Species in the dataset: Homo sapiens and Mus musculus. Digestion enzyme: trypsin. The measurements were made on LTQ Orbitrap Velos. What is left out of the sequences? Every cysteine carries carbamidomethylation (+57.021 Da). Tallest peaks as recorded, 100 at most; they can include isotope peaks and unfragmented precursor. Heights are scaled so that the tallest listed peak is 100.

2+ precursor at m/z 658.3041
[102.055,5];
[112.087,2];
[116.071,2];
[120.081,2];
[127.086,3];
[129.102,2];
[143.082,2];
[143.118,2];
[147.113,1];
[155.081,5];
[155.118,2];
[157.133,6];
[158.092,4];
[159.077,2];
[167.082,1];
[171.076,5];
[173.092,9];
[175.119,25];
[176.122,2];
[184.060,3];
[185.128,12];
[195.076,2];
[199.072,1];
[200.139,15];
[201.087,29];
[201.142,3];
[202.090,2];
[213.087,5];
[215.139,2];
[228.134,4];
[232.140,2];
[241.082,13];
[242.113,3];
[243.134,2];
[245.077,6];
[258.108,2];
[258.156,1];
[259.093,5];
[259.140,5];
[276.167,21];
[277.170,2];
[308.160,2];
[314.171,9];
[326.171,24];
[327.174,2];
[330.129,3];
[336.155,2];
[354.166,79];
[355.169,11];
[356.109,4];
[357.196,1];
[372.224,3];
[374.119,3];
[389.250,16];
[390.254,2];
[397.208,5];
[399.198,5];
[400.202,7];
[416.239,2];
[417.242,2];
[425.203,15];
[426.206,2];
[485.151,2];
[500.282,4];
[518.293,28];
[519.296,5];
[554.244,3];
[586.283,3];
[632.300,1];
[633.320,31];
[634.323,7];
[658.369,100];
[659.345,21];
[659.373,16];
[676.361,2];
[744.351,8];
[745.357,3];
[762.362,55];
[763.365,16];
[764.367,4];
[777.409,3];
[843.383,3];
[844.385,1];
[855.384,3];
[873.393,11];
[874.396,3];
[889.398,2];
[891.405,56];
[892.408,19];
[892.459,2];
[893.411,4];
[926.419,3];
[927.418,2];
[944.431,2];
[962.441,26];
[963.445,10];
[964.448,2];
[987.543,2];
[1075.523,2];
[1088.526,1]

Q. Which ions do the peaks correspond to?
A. 175.119: y(1) +R, 276.167: y(2) +T, 389.250: y(3) +L, 518.293: y(4) +E, 633.320: y(5) +D, 762.362: y(6) +E, 891.405: y(7) +E, 962.441: y(8) +A, 1075.523: y(9) +L, 241.082: b(2) +[-17.0265]-QE, 354.166: b(3) +L, 425.203: b(4) +A, 554.244: b(5) +E, 158.092: y(1)-NH3, 258.156: y(2)-H2O, 259.140: y(2)-NH3, 372.224: y(3)-NH3, 500.282: y(4)-H2O, 308.160: y(5)-H2O^2+, 744.351: y(6)-H2O, 873.393: y(7)-H2O, 944.431: y(8)-H2O, 336.155: b(3)-H2O, 213.087: a(2), 326.171: a(3), 397.208: a(4), 157.133: internal LA-CO, 173.092: internal AE-CO, 185.128: internal LA, 201.087: internal AE, 215.139: internal LT, 243.134: internal EL, 245.077: internal ED, 259.093: internal EE, 314.171: internal ELA, 330.129: internal AEE, 356.109: internal EED-H2O, 374.119: internal EED, 102.055: imm E, 112.087: imm R-NH3, 176.122: y(1) isotope, 202.090: internal AE isotope, 277.170: y(2) isotope, 327.174: a(3) isotope, 355.169: b(3) isotope, 390.254: y(3) isotope, 426.206: b(4) isotope, 519.296: y(4) isotope, 634.323: y(5) isotope, 745.357: y(6)-H2O isotope, 763.365: y(6) isotope, 764.367: y(6) 2nd isotope, 874.396: y(7)-H2O isotope, 892.408: y(7) isotope, 893.411: y(7) 2nd isotope, 963.445: y(8) isotope, 964.448: y(8) 2nd isotope

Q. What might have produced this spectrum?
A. [-17.0265]-QELAEEDELTR
Match probability: 99%